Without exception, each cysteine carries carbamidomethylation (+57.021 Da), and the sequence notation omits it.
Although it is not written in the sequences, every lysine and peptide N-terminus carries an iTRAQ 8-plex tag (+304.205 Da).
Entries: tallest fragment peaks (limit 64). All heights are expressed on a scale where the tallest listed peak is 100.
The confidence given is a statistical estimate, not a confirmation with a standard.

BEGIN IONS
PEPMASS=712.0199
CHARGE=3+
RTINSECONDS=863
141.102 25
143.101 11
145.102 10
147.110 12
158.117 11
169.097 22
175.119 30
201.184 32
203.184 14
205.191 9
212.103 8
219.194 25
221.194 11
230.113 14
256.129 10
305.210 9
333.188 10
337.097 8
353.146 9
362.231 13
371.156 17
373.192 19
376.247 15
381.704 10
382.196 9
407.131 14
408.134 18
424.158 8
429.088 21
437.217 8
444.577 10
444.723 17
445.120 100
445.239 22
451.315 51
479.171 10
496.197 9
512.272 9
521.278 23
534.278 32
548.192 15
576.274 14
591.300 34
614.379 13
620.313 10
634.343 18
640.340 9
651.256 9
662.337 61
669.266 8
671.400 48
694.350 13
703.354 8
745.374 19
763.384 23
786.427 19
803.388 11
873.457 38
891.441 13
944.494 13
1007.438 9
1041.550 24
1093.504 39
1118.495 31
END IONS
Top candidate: GGDGATQSDPASDGYK (high)
Mods: only the fixed ones
Chemical formula: C75[13C]14H140N24[15N]2O34
Theoretical neutral mass: 2133.0436 Da
Precursor error: -2.7 ppm
Backbone bonds with an ion: 13 of 15
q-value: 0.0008
From protein: Microtubule-associated protein 7 (Map7, F1MA82)
Position in protein: 13-28
Order taken from the database: G2-D3, S8-D9
Peak annotations: 212.10 -> internal GAT-H2O | 230.11 -> internal GAT | 256.13 -> internal PAS | 305.21 -> tag ion | 362.23 -> b_1 | 371.16 -> internal SDPA | 451.32 -> y_1 | 512.27 -> y_7-H2O 2+ | 521.28 -> y_7 2+ | 534.28 -> b_3 | 591.30 -> b_4 | 614.38 -> y_2 | 634.34 -> a_5 | 662.34 -> b_5 | 671.40 -> y_3 | 745.37 -> b_6-H2O | 763.38 -> b_6 | 786.43 -> y_4 | 873.46 -> y_5 | 891.44 -> b_7 | 944.49 -> y_6 | 1041.55 -> y_7 | 1093.50 -> b_9

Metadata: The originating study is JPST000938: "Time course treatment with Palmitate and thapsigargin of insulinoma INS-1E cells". organism=Rattus rattus. The sample: material: INS-1E insulinoma cells; strain: INS-1E. Proteins were subjected to digestion with trypsin. Fragmentation by HCD; spectra measured on LTQ Orbitrap Velos.